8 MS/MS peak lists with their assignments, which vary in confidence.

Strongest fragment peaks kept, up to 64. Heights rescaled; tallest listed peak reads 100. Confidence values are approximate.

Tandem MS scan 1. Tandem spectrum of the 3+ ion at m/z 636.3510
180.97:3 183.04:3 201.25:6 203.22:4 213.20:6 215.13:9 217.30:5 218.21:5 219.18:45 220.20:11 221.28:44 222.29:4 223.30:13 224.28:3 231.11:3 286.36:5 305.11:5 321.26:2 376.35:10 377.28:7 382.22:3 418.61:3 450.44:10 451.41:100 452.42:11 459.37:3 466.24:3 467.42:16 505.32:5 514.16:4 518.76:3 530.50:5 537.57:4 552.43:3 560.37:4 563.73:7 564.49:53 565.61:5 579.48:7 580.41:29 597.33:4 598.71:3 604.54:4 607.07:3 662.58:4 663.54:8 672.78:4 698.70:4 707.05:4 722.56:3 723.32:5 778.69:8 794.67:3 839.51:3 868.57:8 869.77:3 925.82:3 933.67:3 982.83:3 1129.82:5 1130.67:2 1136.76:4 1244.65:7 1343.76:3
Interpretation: (itraq8)-ALDTM(diox)NFDVIK(itraq8) (very likely)
Chemical formula: C70[13C]14H139N19[15N]2O26S
Explained peaks: [(376.35, "b1"), (451.41, "y1"), (452.42, "y1 isotope"), (564.49, "y2"), (604.54, "b3"), (663.54, "y3"), (778.69, "y4"), (868.57, "b5"), (1244.65, "b8"), (1343.76, "b9")]

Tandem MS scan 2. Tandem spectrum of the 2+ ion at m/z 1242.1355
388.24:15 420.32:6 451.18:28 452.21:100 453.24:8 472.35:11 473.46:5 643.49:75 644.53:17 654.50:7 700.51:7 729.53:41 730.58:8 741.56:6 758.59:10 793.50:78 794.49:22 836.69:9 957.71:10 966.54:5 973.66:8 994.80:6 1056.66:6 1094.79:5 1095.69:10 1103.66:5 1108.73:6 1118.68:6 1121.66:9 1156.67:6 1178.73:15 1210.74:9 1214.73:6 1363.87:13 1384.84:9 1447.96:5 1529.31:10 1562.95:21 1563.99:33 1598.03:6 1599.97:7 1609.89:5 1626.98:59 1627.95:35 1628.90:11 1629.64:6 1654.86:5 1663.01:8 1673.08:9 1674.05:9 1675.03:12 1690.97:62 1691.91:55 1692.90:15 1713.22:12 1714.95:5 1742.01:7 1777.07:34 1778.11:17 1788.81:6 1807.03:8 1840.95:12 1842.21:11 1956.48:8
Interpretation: (itraq8)-M(ox)LLDPMGGIVM(diox)TNDGNAILR (long shot); or (itraq8)-M(ox)LLDPM(diox)GGIVMTNDGNAILR (long shot)
The site of the modification is ambiguous.
Explained peaks for the leading candidate: [(452.21, "b1"), (453.24, "b1 isotope"), (472.35, "y4"), (643.49, "y6"), (644.53, "y6 isotope"), (741.56, "y7-NH3"), (758.59, "y7"), (793.50, "b4"), (794.49, "b4 isotope"), (973.66, "y9"), (1690.97, "y16"), (1691.91, "y16 isotope"), (1788.81, "y17-NH3"), (1840.95, "b14")]

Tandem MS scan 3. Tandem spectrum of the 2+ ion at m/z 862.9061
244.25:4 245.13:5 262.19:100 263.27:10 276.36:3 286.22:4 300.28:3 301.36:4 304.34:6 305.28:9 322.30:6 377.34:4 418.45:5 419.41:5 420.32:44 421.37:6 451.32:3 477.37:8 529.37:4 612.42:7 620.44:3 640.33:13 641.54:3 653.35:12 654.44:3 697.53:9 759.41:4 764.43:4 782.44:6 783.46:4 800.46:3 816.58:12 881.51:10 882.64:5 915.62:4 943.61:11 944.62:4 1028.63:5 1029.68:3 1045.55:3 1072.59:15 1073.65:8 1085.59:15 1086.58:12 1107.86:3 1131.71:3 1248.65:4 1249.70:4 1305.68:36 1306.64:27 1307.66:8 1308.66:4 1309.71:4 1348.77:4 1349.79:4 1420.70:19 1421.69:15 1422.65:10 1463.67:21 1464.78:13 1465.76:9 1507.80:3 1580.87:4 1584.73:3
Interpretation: (itraq8)-N(deam)GYGFVEFEDSR (near certain)
Chemical formula: C70[13C]7H109N18[15N]O26
Explained peaks: [(244.25, "y2-H2O"), (245.13, "y2-NH3"), (262.19, "y2"), (377.34, "y3"), (420.32, "b1"), (421.37, "b1 isotope"), (477.37, "b2"), (612.42, "a3"), (640.33, "b3"), (653.35, "y5"), (654.44, "y5 isotope"), (697.53, "b4"), (764.43, "y6-H2O"), (782.44, "y6"), (783.46, "y6 isotope"), (816.58, "a5"), (881.51, "y7"), (882.64, "y7 isotope"), (915.62, "a6"), (943.61, "b6"), (944.62, "b6 isotope"), (1028.63, "y8"), (1029.68, "y8 isotope"), (1072.59, "b7"), (1073.65, "b7 isotope"), (1085.59, "y9"), (1086.58, "y9 isotope"), (1248.65, "y10"), (1249.70, "y10 isotope"), (1305.68, "y11"), (1306.64, "y11 isotope"), (1348.77, "b9"), (1463.67, "b10"), (1464.78, "b10 isotope")]

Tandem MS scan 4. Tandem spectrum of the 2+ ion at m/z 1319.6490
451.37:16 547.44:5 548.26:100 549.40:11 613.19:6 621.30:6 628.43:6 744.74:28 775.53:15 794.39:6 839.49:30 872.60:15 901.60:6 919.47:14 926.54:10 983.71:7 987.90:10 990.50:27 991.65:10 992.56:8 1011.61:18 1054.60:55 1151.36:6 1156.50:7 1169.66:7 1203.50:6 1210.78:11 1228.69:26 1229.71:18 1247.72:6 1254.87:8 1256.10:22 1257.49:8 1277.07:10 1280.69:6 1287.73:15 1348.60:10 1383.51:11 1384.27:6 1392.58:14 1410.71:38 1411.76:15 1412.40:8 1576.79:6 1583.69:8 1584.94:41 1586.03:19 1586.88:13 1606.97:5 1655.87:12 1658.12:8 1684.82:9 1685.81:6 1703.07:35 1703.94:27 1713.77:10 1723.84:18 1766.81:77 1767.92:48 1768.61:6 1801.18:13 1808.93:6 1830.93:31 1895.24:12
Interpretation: (itraq8)-M(ox)EEESGAPC(cam)VPSGN(deam)GAPVPK(itraq8) (near certain)
Chemical formula: C97[13C]14H180N28[15N]2O39S2
Explained peaks: [(451.37, "y1"), (548.26, "y2"), (549.40, "y2 isotope"), (744.74, "y12++ or y4"), (839.49, "b4"), (872.60, "y6"), (926.54, "b5"), (1054.60, "b7"), (1210.78, "y10-H2O"), (1228.69, "y10"), (1229.71, "y10 isotope"), (1392.58, "b10-H2O"), (1410.71, "b10"), (1411.76, "b10 isotope"), (1576.79, "b12-H2O"), (1584.94, "y13"), (1586.03, "y13 isotope"), (1655.87, "y14"), (1766.81, "b14"), (1767.92, "b14 isotope")]

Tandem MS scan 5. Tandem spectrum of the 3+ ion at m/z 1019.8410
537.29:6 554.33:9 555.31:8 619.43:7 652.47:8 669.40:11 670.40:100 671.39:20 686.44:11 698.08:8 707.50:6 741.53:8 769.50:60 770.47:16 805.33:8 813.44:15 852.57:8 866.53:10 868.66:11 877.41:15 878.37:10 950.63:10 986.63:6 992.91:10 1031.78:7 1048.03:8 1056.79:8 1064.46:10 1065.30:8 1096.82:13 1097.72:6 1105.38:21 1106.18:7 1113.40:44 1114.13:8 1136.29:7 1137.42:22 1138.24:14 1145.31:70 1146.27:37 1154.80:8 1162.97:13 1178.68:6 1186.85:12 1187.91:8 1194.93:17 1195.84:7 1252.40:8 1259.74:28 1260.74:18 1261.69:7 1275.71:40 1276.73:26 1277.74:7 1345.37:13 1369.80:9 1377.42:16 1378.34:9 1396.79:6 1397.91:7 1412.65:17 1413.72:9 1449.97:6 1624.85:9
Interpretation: (itraq8)-SYDVPPPPM(ox)EPDHP(ox)FYSNISK(itraq8) (long shot); or (itraq8)-SYDVPPPPM(ox)EP(ox)DHPFYSNISK(itraq8) (long shot); or (itraq8)-SYDVPPPPM(ox)EPDH(ox)PFYSNISK(itraq8) (long shot)
The site of the modification is ambiguous.
Explained peaks for the leading candidate: [(537.29, "b2-H2O"), (652.47, "b3-H2O"), (670.40, "b3"), (671.39, "b3 isotope"), (741.53, "a4"), (769.50, "b4"), (770.47, "b4 isotope"), (852.57, "y5"), (866.53, "b5"), (868.66, "y12-H2O++"), (877.41, "y12++"), (1048.03, "y15++"), (1096.82, "y16++"), (1136.29, "y17-H2O++"), (1145.31, "y17++"), (1194.93, "y18++"), (1275.71, "y8"), (1624.85, "y11")]

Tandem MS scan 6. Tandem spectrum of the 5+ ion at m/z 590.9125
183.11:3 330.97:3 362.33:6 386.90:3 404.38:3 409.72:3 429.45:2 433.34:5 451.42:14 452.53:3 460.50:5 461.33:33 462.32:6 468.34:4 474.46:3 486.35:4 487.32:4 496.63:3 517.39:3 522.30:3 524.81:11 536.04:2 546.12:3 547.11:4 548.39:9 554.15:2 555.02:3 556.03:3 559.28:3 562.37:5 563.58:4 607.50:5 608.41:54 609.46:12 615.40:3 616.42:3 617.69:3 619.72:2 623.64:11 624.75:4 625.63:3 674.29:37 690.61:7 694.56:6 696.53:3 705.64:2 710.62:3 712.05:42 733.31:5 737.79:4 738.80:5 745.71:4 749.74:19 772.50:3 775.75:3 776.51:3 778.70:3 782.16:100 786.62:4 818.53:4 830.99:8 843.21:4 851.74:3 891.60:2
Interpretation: (itraq8)-GVFPLLYREPPEAIW(diox)ADDVDRR (likely)
Explained peaks: [(362.33, "b1"), (433.34, "a2"), (461.33, "b2"), (462.32, "b2 isotope"), (524.81, "y13+++"), (608.41, "b3"), (609.46, "b3 isotope"), (674.29, "y16+++"), (712.05, "y17+++"), (749.74, "y18+++"), (782.16, "y19+++"), (818.53, "b5")]

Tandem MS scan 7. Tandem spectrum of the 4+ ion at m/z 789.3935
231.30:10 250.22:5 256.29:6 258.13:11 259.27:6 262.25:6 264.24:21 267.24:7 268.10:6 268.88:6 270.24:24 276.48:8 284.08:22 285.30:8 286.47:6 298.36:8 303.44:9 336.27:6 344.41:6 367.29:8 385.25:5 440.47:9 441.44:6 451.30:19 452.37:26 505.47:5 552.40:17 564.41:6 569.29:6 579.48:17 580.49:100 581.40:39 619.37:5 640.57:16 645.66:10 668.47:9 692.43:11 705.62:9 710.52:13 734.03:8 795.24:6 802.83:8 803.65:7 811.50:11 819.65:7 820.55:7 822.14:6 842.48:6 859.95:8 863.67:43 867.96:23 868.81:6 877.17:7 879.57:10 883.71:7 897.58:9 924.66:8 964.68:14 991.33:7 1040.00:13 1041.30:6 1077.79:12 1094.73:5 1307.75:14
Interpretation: no confident match

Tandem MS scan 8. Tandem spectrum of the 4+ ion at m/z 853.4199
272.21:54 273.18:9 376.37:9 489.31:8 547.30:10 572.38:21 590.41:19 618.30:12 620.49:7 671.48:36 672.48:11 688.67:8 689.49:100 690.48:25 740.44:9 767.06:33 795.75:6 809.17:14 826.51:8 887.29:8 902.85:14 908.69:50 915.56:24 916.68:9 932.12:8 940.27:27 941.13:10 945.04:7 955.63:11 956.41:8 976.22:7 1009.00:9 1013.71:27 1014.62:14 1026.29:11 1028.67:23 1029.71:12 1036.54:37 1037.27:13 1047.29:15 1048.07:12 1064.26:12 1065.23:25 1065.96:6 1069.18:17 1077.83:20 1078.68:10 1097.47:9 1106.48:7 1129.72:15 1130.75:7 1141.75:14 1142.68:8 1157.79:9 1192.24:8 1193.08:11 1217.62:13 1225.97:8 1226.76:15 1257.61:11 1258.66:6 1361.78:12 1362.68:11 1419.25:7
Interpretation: (itraq8)-ALTVPELTQQM(ox)FDSK(itraq8)NMM(diox)AAC(cam)DPR (toss-up); or (itraq8)-ALTVPELTQQM(ox)FDSK(itraq8)NM(diox)MAAC(cam)DPR (toss-up)
The site of the modification is ambiguous.
Explained peaks for the leading candidate: [(272.21, "y2"), (376.37, "b1"), (489.31, "b2"), (547.30, "y4"), (572.38, "b3-H2O"), (590.41, "b3"), (618.30, "y5"), (671.48, "b4-H2O"), (672.48, "b4-H2O isotope"), (689.49, "b4"), (690.48, "b4 isotope"), (767.06, "b11++"), (809.17, "y11++"), (915.56, "b6"), (916.68, "b6 isotope"), (940.27, "y13++"), (1013.71, "y14++"), (1028.67, "b7"), (1029.71, "b7 isotope"), (1077.83, "y15++"), (1097.47, "y9"), (1129.72, "b8"), (1130.75, "b8 isotope"), (1141.75, "y16++"), (1157.79, "b15++"), (1192.24, "y17++"), (1361.78, "y20++ or b18++")]

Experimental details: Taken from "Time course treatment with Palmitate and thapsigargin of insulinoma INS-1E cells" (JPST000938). The sample is from Rattus rattus. Rat INS-1E insulinoma cells were treated with palmitate or thapsigargin over a time course (0, 4, 16, 24 h) in biological duplicate, each set labelled with iTRAQ 8-plex. The study maps the beta-cell proteome response to lipotoxicity and ER stress. Enzyme used for proteolysis: trypsin. Instrument: LTQ Orbitrap Velos, CID. MS2 resolution: low (0.5 m/z tolerance).